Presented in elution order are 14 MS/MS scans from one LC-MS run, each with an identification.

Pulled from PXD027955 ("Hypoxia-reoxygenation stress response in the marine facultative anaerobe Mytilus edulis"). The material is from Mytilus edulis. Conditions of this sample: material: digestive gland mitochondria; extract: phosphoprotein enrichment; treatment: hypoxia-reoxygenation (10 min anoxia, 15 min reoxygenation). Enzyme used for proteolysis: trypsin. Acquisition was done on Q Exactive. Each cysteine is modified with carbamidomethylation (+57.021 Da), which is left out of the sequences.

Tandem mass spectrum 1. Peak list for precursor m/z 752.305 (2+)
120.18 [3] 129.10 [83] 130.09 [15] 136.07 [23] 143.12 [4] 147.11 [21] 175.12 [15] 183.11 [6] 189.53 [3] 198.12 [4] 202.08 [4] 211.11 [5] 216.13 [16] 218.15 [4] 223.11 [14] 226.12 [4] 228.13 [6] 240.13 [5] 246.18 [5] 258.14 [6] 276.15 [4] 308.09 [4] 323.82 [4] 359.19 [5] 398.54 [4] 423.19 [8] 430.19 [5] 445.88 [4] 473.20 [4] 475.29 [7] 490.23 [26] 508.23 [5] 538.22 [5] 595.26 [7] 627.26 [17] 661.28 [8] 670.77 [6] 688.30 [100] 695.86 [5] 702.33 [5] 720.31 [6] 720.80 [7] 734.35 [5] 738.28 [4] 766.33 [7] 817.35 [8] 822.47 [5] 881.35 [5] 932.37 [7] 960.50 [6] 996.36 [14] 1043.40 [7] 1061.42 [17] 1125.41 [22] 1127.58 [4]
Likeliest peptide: YSKEDDLDDM(ox)EK, probable
Peak assignments: y1-H2O+ 129.10, y1-NH3+ 130.09, imm(Y) 136.07, y1+ 147.11, a2+ 223.11, y2-H2O+ 258.14, y2+ 276.15, y3-CH4SO+ 359.19, y3+ 423.19, b4-H2O+ 490.23, b4+ 508.23, y4+ 538.22, y10-CH4SO++ 595.26, y10++ 627.26, y11++ 670.77, precursor-CH4SO++ 720.31, precursor-CH4SO++ isotope 720.80, b6+ 738.28, y6+ 766.33, y7-CH4SO+ 817.35, y7+ 881.35, y8-CH4SO+ 932.37, y8+ 996.36, y9-CH4SO+ 1061.42, y9+ 1125.41

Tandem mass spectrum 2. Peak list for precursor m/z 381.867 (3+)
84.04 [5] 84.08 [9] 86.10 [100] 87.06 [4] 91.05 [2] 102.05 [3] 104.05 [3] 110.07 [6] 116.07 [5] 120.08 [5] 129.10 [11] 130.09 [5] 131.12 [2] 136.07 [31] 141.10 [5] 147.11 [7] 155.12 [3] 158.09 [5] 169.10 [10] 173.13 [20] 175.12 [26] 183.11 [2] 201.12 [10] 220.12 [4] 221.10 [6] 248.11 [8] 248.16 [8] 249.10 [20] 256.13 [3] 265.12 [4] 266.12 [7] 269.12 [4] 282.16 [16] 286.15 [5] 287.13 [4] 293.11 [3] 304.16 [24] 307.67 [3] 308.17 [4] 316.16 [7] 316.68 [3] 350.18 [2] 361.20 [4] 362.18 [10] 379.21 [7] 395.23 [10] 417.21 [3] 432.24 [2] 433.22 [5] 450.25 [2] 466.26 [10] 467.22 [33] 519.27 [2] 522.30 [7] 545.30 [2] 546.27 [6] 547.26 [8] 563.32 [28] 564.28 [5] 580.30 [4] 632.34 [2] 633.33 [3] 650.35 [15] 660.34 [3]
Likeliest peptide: QHLANIYER, confident
Peak assignments: imm(E-H2O) 84.04, imm(L/I) 86.10, imm(N) 87.06, imm(E) 102.05, imm(H) 110.07, imm(Y) 136.07, y1-NH3+ 158.09, y1+ 175.12, b2-H2O+ 248.11, b2-NH3+ 249.10, int YE-CO 265.12, b2+ 266.12, y2-H2O+ 286.15, y2-NH3+ 287.13, int YE 293.11, y2+ 304.16, b3-H2O+ 361.20, b3-NH3+ 362.18, b3+ 379.21, b4-H2O+ 432.24, b4-NH3+ 433.22, y3+ 467.22, b5-H2O+ 546.27, b5-NH3+ 547.26, b5+ 564.28, y4+ 580.30

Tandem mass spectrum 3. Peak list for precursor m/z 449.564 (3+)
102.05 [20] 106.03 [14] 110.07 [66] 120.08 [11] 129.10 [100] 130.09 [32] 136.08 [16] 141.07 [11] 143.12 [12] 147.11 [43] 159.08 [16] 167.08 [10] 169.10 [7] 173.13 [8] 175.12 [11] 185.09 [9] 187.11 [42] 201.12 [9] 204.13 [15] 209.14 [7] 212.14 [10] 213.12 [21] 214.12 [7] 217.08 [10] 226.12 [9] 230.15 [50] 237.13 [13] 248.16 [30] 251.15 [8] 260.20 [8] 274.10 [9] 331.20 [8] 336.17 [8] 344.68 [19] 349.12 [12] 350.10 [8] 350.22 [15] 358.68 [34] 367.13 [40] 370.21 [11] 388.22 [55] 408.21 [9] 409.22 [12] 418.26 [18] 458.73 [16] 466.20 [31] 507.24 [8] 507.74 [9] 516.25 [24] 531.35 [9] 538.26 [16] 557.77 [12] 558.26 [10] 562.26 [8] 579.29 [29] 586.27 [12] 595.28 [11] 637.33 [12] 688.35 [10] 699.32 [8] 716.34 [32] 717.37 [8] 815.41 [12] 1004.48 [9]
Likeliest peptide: VDKDQDDIGTLK, probable
Peak assignments: y1-H2O+ 129.10, y1-NH3+ 130.09, y1+ 147.11, a2+ 187.11, y4-NH3++ 201.12, y2+ 260.20, y4+ 418.26, y5+ 531.35, y9+ 1004.48

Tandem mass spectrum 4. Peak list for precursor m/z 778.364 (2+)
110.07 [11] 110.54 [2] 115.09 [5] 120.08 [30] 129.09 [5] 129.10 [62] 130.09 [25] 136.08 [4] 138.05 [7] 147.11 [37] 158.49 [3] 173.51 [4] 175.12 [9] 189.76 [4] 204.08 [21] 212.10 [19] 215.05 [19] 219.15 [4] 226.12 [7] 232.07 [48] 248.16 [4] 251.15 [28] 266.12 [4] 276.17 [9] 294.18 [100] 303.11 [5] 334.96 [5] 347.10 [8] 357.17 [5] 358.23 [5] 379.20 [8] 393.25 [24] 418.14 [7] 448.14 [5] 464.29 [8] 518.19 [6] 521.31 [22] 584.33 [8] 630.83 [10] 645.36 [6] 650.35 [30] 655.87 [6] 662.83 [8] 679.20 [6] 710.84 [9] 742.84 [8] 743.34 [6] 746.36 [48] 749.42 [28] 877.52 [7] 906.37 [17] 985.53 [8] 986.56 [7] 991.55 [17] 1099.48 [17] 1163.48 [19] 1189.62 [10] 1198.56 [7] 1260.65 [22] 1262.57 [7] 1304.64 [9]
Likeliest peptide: ACADM(ox)NKVEGAVFK, confident
Peak assignments: imm(F) 120.08, y1-H2O+ 129.10, y1-NH3+ 130.09, y1+ 147.11, a2+ 204.08, b2+ 232.07, y2-H2O+ 276.17, y2+ 294.18, b3+ 303.11, int CAD 347.10, int VEGA 357.17, y3+ 393.25, b4+ 418.14, y4+ 464.29, y5+ 521.31, y6+ 650.35, y12++ 662.83, y13-CH4SO++ 710.84, y13++ 742.84, precursor-CH4SO++ 746.36, y7+ 749.42, y8+ 877.52, b8+ 906.37, y9+ 991.55, b11-CH4SO+ 1099.48, b11+ 1163.48, y11-CH4SO+ 1189.62, y12-CH4SO+ 1260.65, b12+ 1262.57

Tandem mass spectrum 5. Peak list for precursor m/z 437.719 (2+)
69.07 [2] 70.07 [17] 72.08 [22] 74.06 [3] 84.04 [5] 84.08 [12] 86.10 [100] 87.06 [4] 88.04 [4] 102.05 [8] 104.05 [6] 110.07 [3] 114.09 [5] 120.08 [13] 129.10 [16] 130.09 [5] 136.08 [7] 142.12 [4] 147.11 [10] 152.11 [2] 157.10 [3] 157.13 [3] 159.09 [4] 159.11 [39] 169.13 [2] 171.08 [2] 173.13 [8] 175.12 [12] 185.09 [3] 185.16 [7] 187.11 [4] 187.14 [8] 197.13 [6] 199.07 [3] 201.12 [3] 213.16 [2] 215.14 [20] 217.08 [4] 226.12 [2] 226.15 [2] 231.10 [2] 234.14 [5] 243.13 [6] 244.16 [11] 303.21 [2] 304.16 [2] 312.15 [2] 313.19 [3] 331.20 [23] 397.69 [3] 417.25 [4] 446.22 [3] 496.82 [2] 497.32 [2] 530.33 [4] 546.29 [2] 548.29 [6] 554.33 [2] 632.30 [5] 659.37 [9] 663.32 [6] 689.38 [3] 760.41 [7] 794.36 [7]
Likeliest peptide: LEWDPSK, confident
Peak assignments: imm(P) 70.07, imm(E-H2O) 84.04, imm(K-NH3) 84.08, imm(L/I) 86.10, imm(D) 88.04, imm(E) 102.05, y1-H2O+ 129.10, y1-NH3+ 130.09, y1+ 147.11, imm(W) 159.09, a2+ 215.14, y2+ 234.14, b2+ 243.13, y3-H2O+ 313.19, y3+ 331.20, y4+ 446.22, y5+ 632.30

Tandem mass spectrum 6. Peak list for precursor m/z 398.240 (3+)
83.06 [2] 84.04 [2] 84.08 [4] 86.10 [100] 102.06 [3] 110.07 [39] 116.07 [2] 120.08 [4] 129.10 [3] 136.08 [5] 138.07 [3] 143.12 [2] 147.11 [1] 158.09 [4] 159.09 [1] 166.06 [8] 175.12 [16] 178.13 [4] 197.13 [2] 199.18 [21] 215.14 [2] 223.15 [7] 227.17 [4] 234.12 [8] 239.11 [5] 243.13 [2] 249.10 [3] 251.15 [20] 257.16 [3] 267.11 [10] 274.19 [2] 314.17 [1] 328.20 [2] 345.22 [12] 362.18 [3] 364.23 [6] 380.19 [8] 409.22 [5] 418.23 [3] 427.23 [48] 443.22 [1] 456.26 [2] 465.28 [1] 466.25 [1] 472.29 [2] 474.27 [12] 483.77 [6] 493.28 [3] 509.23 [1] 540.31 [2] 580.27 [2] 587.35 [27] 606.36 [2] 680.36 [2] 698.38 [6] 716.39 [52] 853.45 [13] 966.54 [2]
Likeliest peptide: IILHEIEAVR, confident
Peak assignments: imm(E-H2O) 84.04, imm(L/I) 86.10, imm(E) 102.06, imm(H) 110.07, y1-NH3+ 158.09, y1+ 175.12, a2+ 199.18, int EI-CO 215.14, int LH-CO 223.15, b2+ 227.17, int HE-CO 239.11, int EI 243.13, int HE-H2O 249.10, int LH 251.15, y2-NH3+ 257.16, int HE 267.11, y2+ 274.19, int IEA 314.17, y3-NH3+ 328.20, y3+ 345.22, int LHE-H2O 362.18, int ILH 364.23, int LHE 380.19, y7-H2O++ 418.23, y7++ 427.23, y4-H2O+ 456.26, y4+ 474.27, y8++ 483.77, int ILHE 493.28, int HEIE 509.23, y9++ 540.31, y5+ 587.35, b5+ 606.36, y6-H2O+ 698.38, y6+ 716.39, y7+ 853.45, y8+ 966.54

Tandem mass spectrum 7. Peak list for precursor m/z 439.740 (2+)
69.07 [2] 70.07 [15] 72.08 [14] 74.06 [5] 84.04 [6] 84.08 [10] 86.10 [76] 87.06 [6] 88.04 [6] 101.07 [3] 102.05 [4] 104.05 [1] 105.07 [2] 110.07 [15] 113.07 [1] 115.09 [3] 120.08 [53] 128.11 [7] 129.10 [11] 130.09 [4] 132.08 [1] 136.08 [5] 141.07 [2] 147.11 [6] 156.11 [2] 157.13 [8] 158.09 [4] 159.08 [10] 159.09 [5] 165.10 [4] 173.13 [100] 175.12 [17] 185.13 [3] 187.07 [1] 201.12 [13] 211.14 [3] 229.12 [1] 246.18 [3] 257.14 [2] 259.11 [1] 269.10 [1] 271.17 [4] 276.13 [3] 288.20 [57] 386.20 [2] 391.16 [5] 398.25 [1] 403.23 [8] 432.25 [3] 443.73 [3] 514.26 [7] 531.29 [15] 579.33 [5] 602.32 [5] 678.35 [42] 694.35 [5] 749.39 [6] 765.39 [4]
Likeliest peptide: SIFQDIR, probable
Peak assignments: imm(Q-NH3) 84.04, imm(L/I) 86.10, imm(D) 88.04, imm(Q) 101.07, imm(F) 120.08, y1-NH3+ 158.09, a2+ 173.13, y1+ 175.12, b2+ 201.12, int DI 229.12, y4-H2O++ 257.14, y2-NH3+ 271.17, int FQ 276.13, y2+ 288.20, y3-NH3+ 386.20, int FQD 391.16, y3+ 403.23, y4-NH3+ 514.26, y4+ 531.29, y5+ 678.35

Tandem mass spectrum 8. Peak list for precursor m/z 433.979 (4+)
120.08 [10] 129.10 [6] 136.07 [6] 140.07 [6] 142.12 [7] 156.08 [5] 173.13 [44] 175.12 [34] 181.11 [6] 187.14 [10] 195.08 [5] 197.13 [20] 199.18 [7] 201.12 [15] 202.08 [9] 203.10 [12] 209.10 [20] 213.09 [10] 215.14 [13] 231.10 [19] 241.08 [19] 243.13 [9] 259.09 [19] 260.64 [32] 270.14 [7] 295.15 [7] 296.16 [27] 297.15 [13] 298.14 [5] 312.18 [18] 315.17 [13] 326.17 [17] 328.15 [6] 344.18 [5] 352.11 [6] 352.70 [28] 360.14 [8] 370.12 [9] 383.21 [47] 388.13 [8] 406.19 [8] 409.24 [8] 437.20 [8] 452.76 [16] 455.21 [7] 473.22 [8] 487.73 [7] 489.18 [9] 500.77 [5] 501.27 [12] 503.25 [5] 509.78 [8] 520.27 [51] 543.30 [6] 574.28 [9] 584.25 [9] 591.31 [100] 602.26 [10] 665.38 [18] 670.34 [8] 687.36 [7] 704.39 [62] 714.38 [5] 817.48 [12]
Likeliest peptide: LTEEELNSLIAHAHR, confident
Peak assignments: int SL-CO 173.13, y1+ 175.12, int AH-CO 181.11, a2+ 187.14, b2-H2O+ 197.13, int SL 201.12, int NS 202.08, int TE-CO 203.10, int AH 209.10, int TE-H2O 213.09, b2+ 215.14, int TE 231.10, int EE-H2O 241.08, int EL 243.13, int EE 259.09, y4++ 260.64, y2-NH3+ 295.15, y5++ 296.16, int LNS-H2O 297.15, y2+ 312.18, int LNS 315.17, b3-H2O+ 326.17, b3+ 344.18, y6++ 352.70, int TEE 360.14, y3+ 383.21, y7++ 409.24, y8++ 452.76, b4-H2O+ 455.21, b4+ 473.22, int TEEE 489.18, y9-H2O++ 500.77, y9-NH3++ 501.27, y4-NH3+ 503.25, y9++ 509.78, y4+ 520.27, y5-NH3+ 574.28, b5-H2O+ 584.25, y5+ 591.31, b5+ 602.26, y6+ 704.39, y7+ 817.48

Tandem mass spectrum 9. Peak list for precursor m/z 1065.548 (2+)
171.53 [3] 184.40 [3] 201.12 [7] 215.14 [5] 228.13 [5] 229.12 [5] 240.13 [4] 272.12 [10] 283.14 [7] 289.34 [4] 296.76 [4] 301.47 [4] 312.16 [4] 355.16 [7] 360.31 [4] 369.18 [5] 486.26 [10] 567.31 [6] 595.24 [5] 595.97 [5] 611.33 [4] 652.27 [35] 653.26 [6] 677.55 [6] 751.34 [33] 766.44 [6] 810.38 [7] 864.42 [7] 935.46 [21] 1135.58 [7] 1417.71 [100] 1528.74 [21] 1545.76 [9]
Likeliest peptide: GVDLTVQPGQTVALVGSSGCGK, probable
Peak assignments: int TV 201.12, int LT 215.14, int VQ 228.13, int DL 229.12, b3+ 272.12, int QPG 283.14, b5+ 486.26, b6-H2O+ 567.31, y6+ 595.24, y7+ 652.27, y8+ 751.34, y9+ 864.42, y10+ 935.46, y12+ 1135.58, y15+ 1417.71, y16-NH3+ 1528.74, y16+ 1545.76

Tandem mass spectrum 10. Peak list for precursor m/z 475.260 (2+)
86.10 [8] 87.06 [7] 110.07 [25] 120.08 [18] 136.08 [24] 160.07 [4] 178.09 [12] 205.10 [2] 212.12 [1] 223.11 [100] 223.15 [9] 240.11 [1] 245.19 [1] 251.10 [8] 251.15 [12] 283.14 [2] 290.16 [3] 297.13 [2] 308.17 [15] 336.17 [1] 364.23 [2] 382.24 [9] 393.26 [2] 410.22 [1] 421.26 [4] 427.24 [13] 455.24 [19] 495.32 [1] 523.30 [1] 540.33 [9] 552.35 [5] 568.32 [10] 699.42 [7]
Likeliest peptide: SYFGLHII, confident
Peak assignments: imm(L/I) 86.10, imm(H) 110.07, imm(F) 120.08, imm(Y) 136.08, int FG 205.10, a2+ 223.11, int LH-CO 223.15, y2+ 245.19, b2+ 251.10, int LH 251.15, int GLH 308.17, y3-H2O+ 364.23, y3+ 382.24, int GLHI 421.26, int FGLH 455.24, y5+ 552.35, y6+ 699.42

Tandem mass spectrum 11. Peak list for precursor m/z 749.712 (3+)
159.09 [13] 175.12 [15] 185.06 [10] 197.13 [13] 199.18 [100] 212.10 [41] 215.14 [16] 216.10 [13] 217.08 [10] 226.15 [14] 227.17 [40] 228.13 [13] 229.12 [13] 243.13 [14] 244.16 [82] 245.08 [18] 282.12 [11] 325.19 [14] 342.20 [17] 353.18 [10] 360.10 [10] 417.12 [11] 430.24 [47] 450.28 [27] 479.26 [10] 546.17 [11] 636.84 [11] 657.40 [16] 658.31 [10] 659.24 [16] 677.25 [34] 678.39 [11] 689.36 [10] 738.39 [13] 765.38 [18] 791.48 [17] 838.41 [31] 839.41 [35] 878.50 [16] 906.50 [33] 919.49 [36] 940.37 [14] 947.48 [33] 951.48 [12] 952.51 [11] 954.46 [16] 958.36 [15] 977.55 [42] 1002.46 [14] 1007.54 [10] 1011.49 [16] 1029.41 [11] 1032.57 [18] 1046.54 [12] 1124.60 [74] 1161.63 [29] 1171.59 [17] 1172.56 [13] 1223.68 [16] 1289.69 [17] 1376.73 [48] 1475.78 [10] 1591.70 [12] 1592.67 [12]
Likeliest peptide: ILDEDGEVSQELFDKVWPK, confident
Peak assignments: imm(W) 159.09, a2+ 199.18, y2-H2O+ 226.15, b2+ 227.17, y2+ 244.16, b3+ 342.20, int DED 360.10, int DEDG 417.12, y3+ 430.24, y10-NH3++ 636.84, y5+ 657.40, y12++ 738.39, y7+ 919.49, y17-NH3++ 1002.46, y8+ 1032.57, y9+ 1161.63, y10+ 1289.69, y11+ 1376.73, y12+ 1475.78

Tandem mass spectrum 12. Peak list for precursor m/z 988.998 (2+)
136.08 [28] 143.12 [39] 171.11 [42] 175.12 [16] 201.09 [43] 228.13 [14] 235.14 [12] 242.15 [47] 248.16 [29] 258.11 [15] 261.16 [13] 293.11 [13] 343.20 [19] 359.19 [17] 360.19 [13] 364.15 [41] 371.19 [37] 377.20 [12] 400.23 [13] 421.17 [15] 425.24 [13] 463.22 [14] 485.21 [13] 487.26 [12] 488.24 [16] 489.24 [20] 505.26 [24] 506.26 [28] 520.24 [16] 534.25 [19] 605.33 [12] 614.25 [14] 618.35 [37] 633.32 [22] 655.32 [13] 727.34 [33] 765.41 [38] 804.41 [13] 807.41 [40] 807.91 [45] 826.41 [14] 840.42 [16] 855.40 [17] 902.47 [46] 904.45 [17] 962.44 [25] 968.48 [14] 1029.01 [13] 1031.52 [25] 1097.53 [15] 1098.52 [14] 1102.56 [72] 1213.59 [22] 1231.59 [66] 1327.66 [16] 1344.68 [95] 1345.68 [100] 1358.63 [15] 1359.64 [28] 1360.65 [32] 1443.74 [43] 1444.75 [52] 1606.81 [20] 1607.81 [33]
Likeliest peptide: GIAEYVLEAEHFLQETK, confident
Peak assignments: imm(Y) 136.08, a2+ 143.12, b2+ 171.11, int AE 201.09, b3+ 242.15, y2+ 248.16, int QE 258.11, int FL 261.16, int EY 293.11, a4+ 343.20, y3-H2O+ 359.19, int AEY 364.15, b4+ 371.19, y3+ 377.20, int AEYV 463.22, int AEHF 485.21, y4+ 505.26, a5+ 506.26, b5+ 534.25, a6+ 605.33, y5+ 618.35, b6+ 633.32, y6+ 765.41, y7+ 902.47, y8+ 1031.52, y9+ 1102.56, y10-H2O+ 1213.59, y10+ 1231.59, y11-NH3+ 1327.66, y11+ 1344.68, y11+ isotope 1345.68, b12+ 1359.64, b12+ isotope 1360.65, y12+ 1443.74, y12+ isotope 1444.75, y13+ 1606.81, y13+ isotope 1607.81

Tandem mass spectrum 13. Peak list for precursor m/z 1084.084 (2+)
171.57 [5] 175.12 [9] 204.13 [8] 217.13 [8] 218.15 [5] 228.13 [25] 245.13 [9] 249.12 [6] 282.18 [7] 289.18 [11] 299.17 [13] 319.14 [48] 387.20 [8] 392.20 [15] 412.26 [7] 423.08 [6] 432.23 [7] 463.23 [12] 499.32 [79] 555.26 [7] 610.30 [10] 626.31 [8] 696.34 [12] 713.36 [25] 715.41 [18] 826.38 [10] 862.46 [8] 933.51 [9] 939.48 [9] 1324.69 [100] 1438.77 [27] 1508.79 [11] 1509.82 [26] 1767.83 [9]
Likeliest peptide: NGFLNLALPFFAFSEPIAAK, probable
Peak assignments: int PF-CO 217.13, y2+ 218.15, int LN 228.13, int PF 245.13, int ALP 282.18, y3+ 289.18, int NLA 299.17, b3+ 319.14, int PFF 392.20, int PFFA 463.23, y5+ 499.32, b7-NH3+ 713.36, y7+ 715.41, y8+ 862.46, y9+ 933.51, y12+ 1324.69, y14+ 1508.79

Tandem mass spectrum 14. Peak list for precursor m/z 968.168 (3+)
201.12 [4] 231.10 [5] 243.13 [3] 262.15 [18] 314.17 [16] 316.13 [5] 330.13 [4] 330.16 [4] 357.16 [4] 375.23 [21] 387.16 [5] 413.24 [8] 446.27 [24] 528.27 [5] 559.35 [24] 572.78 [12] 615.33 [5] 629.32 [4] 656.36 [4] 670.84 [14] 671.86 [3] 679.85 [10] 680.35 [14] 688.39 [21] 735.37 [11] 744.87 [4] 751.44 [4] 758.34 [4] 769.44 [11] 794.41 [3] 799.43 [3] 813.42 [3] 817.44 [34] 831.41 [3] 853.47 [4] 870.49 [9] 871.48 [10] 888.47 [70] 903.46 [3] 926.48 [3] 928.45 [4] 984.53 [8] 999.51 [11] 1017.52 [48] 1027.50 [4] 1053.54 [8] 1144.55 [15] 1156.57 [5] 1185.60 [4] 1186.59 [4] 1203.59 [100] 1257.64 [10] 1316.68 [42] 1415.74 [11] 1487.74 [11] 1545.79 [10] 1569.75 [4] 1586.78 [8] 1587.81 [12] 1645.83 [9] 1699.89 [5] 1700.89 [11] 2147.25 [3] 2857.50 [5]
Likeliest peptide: ALEVDKLTNCITEVIWEAEEIALSR, confident
Peak assignments: int LS 201.12, int TE 231.10, int LE 243.13, y2+ 262.15, b3+ 314.17, int WE 316.13, int EAE 330.13, int TEV 330.16, y3+ 375.23, int WEA 387.16, b4+ 413.24, y4+ 446.27, b5+ 528.27, y5+ 559.35, b10++ 572.78, b11++ 629.32, b6+ 656.36, b12-H2O++ 670.84, b12++ 679.85, b12++ isotope 680.35, y6+ 688.39, b13-H2O++ 735.37, b7-H2O+ 751.44, b7+ 769.44, y7-H2O+ 799.43, y7+ 817.44, b8-NH3+ 853.47, b8+ 870.49, y8+ 888.47, b9+ 984.53, y9-H2O+ 999.51, y9+ 1017.52, b10+ 1144.55, y10-H2O+ 1185.60, y10+ 1203.59, b11+ 1257.64, y11+ 1316.68, y12+ 1415.74, b13+ 1487.74, b14-NH3+ 1569.75, b14+ 1586.78, y14+ 1645.83, b15+ 1699.89